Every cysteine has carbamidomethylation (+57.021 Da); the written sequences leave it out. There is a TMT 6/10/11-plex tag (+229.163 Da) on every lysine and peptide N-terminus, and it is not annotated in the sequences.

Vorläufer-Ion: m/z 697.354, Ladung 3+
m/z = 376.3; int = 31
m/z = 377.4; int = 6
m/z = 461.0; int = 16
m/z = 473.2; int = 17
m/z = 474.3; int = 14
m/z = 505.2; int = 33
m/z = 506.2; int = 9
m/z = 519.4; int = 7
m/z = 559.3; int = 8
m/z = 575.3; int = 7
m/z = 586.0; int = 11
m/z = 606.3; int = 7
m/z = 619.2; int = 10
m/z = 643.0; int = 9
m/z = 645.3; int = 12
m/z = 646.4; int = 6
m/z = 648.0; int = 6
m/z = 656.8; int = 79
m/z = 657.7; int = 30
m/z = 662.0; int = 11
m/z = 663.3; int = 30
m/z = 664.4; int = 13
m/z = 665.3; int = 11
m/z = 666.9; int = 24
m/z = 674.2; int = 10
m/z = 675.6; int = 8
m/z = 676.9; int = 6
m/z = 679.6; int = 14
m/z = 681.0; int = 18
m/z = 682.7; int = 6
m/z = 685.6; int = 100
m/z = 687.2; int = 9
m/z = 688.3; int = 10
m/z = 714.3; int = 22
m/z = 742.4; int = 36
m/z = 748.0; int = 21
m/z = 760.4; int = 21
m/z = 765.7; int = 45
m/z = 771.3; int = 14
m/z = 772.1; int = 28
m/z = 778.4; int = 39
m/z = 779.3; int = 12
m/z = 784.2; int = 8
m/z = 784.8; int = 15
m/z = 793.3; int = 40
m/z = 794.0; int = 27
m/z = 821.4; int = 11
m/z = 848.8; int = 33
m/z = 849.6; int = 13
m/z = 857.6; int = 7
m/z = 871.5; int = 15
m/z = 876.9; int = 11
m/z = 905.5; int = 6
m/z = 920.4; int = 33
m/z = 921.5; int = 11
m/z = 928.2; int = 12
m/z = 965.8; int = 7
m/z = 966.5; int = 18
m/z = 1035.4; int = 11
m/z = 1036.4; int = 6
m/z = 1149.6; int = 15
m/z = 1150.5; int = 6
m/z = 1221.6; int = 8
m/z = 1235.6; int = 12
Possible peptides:
  ETVDFVDNYDGTEK (prob. 0.99)
PTMs: only the fixed ones
Theoretical neutral mass: 2089.0257 Da
Bond coverage: 11 of 13
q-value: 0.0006
Protein match: DNA gyrase subunit A (gyrA, P0AES4)
Location: 141-154
Protein's organism: Escherichia coli
Precursor neutral mass: 2089.040 Da
Stretches of unproven order: E1-V3
Ion assignments: 656.8 b9(2+) | 793.3 b12(2+) | 778.4 y5 | 920.4 b6 | 848.8 b13-H2O(2+) | 505.2 y2 | 376.3 y1 | 663.3 y4 | 714.3 b10(2+) | 760.4 y5-H2O | 1149.6 b8 | 664.4 y4 iso1 | 645.3 y4-H2O | 779.3 y5 iso1 | 1035.4 b7 | 821.4 b5 | 586.0 y8(2+) | 921.5 b6 iso1 | 674.2 b4 | 506.2 y2 iso1 | 559.3 b3 | 575.3 b8(2+) | 519.4 y7-H2O(2+) | 606.3 y3 | 1150.5 b8 iso1 | 646.4 y4-H2O iso1 | 377.4 y1 iso1 | 1036.4 b7 iso1

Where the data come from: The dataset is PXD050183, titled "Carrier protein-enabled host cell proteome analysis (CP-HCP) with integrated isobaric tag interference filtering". Sample: Escherichia coli. Recorded for this sample: strain: DH5-alpha; material: cell lysate digest; medium: LB broth. Proteins were subjected to digestion with trypsin. MS2 spectra: CID, acquired on Orbitrap Fusion. MS2 resolution: low (0.5 m/z tolerance).